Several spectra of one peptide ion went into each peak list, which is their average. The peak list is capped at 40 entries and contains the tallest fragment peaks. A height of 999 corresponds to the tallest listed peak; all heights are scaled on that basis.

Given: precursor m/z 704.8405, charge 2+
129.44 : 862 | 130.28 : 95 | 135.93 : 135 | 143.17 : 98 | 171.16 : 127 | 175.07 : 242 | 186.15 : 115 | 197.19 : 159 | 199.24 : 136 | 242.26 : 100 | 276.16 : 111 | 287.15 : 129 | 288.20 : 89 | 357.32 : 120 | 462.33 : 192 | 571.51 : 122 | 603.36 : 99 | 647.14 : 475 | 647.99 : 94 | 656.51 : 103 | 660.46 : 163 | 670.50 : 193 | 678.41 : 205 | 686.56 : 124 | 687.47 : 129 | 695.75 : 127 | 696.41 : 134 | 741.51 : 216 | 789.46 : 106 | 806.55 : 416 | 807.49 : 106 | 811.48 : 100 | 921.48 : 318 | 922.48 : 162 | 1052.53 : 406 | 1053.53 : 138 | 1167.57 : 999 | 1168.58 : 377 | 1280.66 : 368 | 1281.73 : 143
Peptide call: KIDMDQSESLSR
Posterior probability: 0.99
Other candidates: -
Modifications: none
Theoretical neutral mass: 1407.6664 Da
Bond coverage: 8 of 11
Order not fixed by the main ion series: S7-E8, S9-S11
Peaks accounted for:
129.44 : 862 (n/a) | 130.28 : 95 (n/a) | 135.93 : 135 (n/a) | 143.17 : 98 (n/a) | 171.16 : 127 (n/a) | 175.07 : 242 (y1) | 186.15 : 115 (n/a) | 197.19 : 159 (n/a) | 199.24 : 136 (n/a) | 242.26 : 100 (b2) | 276.16 : 111 (n/a) | 287.15 : 129 (n/a) | 288.20 : 89 (n/a) | 357.32 : 120 (b3) | 462.33 : 192 (y4) | 571.51 : 122 (n/a) | 603.36 : 99 (b5) | 647.14 : 475 (n/a) | 647.99 : 94 (n/a) | 656.51 : 103 (n/a) | 660.46 : 163 (y6-H2O) | 670.50 : 193 (n/a) | 678.41 : 205 (y6) | 686.56 : 124 (n/a) | 687.47 : 129 (n/a) | 695.75 : 127 (p-H2O^2) | 696.41 : 134 (n/a) | 741.51 : 216 (n/a) | 789.46 : 106 (y7-NH3) | 806.55 : 416 (y7) | 807.49 : 106 (y7+i) | 811.48 : 100 (n/a) | 921.48 : 318 (y8) | 922.48 : 162 (y8+i) | 1052.53 : 406 (y9) | 1053.53 : 138 (y9+i) | 1167.57 : 999 (y10) | 1168.58 : 377 (y10+i) | 1280.66 : 368 (y11) | 1281.73 : 143 (y11+i)

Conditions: Sample from Zea mays. Fragmentation used: HCD. Low-resolution MS/MS; allow 0.5 m/z on fragment masses.